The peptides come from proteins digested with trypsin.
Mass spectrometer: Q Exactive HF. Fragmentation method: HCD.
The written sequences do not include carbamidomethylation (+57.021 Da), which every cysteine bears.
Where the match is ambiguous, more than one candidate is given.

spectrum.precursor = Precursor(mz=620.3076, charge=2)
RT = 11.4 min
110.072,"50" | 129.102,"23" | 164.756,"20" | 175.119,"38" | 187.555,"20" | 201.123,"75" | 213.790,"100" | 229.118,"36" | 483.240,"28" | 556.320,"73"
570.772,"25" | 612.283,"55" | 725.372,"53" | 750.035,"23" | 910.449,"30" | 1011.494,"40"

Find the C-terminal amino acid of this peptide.
R, arginine.

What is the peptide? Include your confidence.
* VETGQIENGHR - firm, 99%

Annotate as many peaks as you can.
201.123: a2, 612.283: y5, 725.372: y6, 110.072: imm(H), 1011.494: y9, 175.119: y1, 229.118: b2, 910.449: y8, 483.240: y4, 570.772: y10²⁺